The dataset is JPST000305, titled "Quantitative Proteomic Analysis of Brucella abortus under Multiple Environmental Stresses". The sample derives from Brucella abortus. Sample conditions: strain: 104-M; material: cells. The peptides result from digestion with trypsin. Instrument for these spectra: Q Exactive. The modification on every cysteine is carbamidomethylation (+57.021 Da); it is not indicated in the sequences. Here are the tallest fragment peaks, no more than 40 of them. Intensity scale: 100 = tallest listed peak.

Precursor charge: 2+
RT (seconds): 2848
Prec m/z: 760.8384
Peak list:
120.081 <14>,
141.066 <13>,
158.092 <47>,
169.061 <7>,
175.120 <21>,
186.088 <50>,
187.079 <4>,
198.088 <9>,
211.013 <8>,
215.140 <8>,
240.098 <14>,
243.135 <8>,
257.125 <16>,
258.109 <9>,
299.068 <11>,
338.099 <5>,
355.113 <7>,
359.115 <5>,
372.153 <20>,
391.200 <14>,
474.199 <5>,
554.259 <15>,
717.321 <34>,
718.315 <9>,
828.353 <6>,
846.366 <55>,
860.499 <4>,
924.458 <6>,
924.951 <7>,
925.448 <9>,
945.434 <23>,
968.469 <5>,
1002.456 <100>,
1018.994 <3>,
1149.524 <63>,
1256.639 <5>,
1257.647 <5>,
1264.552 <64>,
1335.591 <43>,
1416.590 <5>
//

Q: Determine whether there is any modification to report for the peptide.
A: Modifications to report: none.

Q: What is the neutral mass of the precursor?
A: 1519.662 Da [(m/z − 1.00728) × 2].

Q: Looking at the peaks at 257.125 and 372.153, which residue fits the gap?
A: The observed gap, 115.028, agrees with the residue mass of aspartate (D), 115.027.

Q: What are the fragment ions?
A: 175.12 y1 +R | 554.26 y4 +YSE | 717.32 y5 +Y | 846.37 y6 +E | 945.43 y7 +V | 1002.46 y8 +G | 1149.52 y9 +F | 1264.55 y10 +D | 1335.59 y11 +A | 186.09 b2 +NA | 257.13 b3 +A | 372.15 b4 +D | 828.35 y6-H2O | 169.06 b2-NH3 | 240.10 b3-NH3 | 158.09 a2 | 258.11 int. AAD | 120.08 immonium F

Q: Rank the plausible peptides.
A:
1. NAADFGVEYYSER | 99%

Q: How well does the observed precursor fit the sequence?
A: The expected m/z is 760.8362, making the error +2.8 ppm.

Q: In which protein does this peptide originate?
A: 3-isopropylmalate dehydratase large subunit (leuC, Q57AZ0), residues 92 to 104.